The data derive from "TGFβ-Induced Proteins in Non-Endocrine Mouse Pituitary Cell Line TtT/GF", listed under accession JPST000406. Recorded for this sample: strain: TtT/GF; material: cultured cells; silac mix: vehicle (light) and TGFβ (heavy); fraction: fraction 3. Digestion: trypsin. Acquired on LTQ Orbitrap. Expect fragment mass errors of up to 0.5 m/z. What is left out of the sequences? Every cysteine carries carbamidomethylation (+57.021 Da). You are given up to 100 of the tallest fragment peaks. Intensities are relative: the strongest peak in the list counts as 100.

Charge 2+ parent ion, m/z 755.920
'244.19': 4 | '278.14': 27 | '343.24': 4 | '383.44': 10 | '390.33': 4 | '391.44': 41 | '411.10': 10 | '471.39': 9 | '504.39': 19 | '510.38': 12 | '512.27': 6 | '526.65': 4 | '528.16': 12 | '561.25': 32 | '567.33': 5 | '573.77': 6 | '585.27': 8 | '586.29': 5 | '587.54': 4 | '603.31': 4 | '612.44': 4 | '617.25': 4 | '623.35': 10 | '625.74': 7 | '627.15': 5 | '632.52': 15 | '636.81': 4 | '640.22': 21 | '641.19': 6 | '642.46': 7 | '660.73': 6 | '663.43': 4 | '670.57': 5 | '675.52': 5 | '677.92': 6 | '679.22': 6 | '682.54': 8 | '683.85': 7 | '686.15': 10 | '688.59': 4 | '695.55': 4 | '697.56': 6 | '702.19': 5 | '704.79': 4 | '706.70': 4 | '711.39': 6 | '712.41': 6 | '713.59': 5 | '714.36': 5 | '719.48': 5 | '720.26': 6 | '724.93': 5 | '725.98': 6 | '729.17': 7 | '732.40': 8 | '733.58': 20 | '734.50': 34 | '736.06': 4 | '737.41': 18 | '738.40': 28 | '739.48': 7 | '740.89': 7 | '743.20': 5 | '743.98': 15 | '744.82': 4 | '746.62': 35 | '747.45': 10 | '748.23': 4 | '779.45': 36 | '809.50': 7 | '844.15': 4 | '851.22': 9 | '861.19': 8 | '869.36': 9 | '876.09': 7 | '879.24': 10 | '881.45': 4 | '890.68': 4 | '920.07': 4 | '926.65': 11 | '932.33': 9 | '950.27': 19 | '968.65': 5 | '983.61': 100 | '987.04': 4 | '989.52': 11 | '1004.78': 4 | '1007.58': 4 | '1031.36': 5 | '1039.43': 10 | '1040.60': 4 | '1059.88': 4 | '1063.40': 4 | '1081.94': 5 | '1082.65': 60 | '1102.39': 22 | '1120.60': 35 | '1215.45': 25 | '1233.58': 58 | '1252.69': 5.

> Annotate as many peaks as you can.
278.14 y2; 391.44 y3; 504.39 y4; 561.25 y5; 632.52 y6; 779.45 y7; 926.65 y8; 983.61 y9; 1082.65 y10; 1252.69 y12; 528.16 b5; 585.27 b6; 732.40 b7; 879.24 b8; 950.27 b9; 1007.58 b10; 1120.60 b11; 1233.58 b12; 411.10 b4-H2O; 510.38 b5-H2O; 567.33 b6-H2O; 714.36 b7-H2O; 932.33 b9-H2O; 989.52 b10-H2O; 746.62 precursor-H2O²⁺

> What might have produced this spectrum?
1. EEGIVGFFAGLIPR[Label:13C(6)] (secure, 99%)

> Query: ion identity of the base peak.
You are looking at y9 at m/z 983.61, which corresponds to the last 9 residues (GFFAGLIPR), charge 1+.

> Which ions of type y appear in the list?
y2, y3, y4, y5, y6, y7, y8, y9, y10 and y12.

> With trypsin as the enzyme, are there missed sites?
None present.